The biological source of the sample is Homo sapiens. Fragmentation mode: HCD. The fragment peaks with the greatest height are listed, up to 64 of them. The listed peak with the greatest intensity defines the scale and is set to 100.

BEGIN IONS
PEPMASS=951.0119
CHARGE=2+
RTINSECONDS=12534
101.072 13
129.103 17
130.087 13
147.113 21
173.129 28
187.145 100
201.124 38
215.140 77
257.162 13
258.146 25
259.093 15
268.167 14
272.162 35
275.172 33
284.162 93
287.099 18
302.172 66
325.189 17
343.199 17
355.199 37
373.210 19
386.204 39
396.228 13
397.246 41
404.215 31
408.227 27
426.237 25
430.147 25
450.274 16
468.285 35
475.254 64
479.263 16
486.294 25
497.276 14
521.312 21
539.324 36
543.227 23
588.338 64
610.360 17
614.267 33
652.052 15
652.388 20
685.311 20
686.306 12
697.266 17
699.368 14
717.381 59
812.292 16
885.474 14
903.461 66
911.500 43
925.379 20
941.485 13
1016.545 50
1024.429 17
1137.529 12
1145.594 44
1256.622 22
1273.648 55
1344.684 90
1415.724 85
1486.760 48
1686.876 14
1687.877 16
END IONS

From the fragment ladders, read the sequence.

Since the precursor at m/z 951.0119 has charge 2+, its neutral mass is 1900.009 Da.

y series, reading in from the C-terminus, initial value water plus a proton (19.018):
y1 147.113: +128.095 = K
y2 275.172: +128.059 = Q
y3 404.215: +129.043 = E
y4 475.254: +71.039 = A
y5 588.338: +113.084 = L/I
y6 717.381: +129.043 = E
y7 903.461: +186.080 = W
y8 1016.545: +113.084 = L/I
y9 1145.594: +129.049 = E
y10 1273.648: +128.054 = Q
y11 1344.684: +71.036 = A
y12 1415.724: +71.040 = A
y13 1486.760: +71.036 = A
y15 1686.876: +200.116 = maybe L/I + S, or T + V; order not shown
Step from the final y ion to the whole peptide (MH+): 214.14 = maybe L/I + T; order not shown

b series from the N-terminal end, starting value H+ (1.007):
b2 215.140: +214.133 = maybe L/I + T; order not shown
b3 302.172: +87.032 = S
b5 486.294: +184.122 = maybe A + L/I; order not shown
b(n) 885.474: +399.180 = a stretch of undetermined residues

From b 302.172, y 1486.760 and the neutral mass: 113.09 = L/I

That gives [gap 214.133]SLAAAQELWELAEQK; these steps do not settle the rest. Mass does not tell L from I, so L stands for either.

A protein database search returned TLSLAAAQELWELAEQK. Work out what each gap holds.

214.133: TL, 214.132 by calculation
Peptide mass: 1899.994 Da (calculated).

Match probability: 0.99
Fragment ions:
y1: 147.113
y2: 275.172
y3: 404.215
y4: 475.254
y5: 588.338
y6: 717.381
y7: 903.461
y8: 1016.545
y9: 1145.594
y10: 1273.648
y11: 1344.684
y12: 1415.724
y13: 1486.760
y15: 1686.876
b2: 215.140
b3: 302.172
b5: 486.294
b9: 885.474
y1-H2O: 129.103
y1-NH3: 130.087
y2-H2O: 257.162
y2-NH3: 258.146
y3-H2O: 386.204
y6-H2O: 699.368
y10-NH3: 1256.622
b3-H2O: 284.162
b4-H2O: 397.246
b5-H2O: 468.285
b6-H2O: 539.324
b7-H2O: 610.360
a2: 187.145
internal LS-CO: 173.129
internal LS: 201.124
internal SLA: 272.162
internal SLAA: 343.199
immonium Q: 101.072
y15 13C: 1687.877